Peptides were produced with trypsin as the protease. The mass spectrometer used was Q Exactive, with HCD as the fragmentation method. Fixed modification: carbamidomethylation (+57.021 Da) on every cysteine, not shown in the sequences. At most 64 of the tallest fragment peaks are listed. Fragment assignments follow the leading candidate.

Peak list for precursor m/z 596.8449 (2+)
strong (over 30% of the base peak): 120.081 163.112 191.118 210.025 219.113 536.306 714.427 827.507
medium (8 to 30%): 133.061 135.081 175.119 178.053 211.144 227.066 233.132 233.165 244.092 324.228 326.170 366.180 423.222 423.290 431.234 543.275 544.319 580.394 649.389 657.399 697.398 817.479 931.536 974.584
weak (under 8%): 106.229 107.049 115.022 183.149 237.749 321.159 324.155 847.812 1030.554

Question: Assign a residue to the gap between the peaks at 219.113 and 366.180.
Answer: Spacing 147.067 -> phenylalanine (F), residue mass 147.068.

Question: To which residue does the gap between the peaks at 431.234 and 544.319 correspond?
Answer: A difference of 113.085 is observed; it matches leucine or isoleucine (L/I), residue mass 113.084.

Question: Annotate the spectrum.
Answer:
y1	175.119
y3	431.234
y4	544.319
y5	657.399
y6	714.427
y7	827.507
y8	974.584
b2	219.113
b3	366.180
y6-NH3	697.398
a2	191.118
immonium F	120.081

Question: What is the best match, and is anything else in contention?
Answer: AFFIGLLQQR
Estimated probability: 0.99

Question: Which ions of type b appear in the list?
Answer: b2 and b3.

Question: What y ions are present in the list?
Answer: y1, y3, y4, y5, y6, y7 and y8.

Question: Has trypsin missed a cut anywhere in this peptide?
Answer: No missed cleavages.

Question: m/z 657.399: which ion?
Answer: What appears at m/z 657.399 is y5, namely the last 5 residues (LLQQR), charge 1+.